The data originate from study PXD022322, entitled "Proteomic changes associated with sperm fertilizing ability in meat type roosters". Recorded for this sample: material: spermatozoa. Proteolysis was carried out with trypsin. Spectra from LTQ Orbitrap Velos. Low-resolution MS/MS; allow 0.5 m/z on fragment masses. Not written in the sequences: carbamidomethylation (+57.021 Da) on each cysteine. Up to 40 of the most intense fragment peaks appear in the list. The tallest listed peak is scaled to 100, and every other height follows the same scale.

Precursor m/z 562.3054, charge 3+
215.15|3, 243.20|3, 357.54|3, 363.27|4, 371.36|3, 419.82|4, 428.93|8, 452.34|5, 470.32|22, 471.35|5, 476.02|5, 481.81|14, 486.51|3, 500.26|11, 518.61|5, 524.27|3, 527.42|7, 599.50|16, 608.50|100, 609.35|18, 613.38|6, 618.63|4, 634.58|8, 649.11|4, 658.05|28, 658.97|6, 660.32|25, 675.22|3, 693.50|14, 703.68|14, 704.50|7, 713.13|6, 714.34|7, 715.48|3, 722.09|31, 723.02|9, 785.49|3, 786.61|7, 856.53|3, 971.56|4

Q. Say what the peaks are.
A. y3 at 363.27, y4 at 500.26, y5 at 613.38, y7 at 785.49, y8 at 856.53, y8²⁺ at 428.93, y11²⁺ at 608.50, y12²⁺ at 658.05, y13²⁺ at 722.09, y13³⁺ at 481.81, y14²⁺ at 786.61, b2 at 243.20, b3 at 371.36, b4 at 470.32, y8-H2O²⁺ at 419.82, y11-H2O²⁺ at 599.50, b4-H2O at 452.34, a2 at 215.15, b13-H2O²⁺ or b13-NH3²⁺ at 703.68, b4 isotope at 471.35

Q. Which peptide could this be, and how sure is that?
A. IEKVPFDAATLHTSR (99%)

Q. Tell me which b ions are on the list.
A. b2, b3 and b4.

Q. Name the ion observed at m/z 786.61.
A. m/z 786.61 is due to y14²⁺, that is, the last 14 residues (EKVPFDAATLHTSR), charge 2+.

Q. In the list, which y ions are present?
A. y3, y4, y5, y7, y8, y11, y12, y13 and y14.

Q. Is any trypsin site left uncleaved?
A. Count: 1. Location: after K3.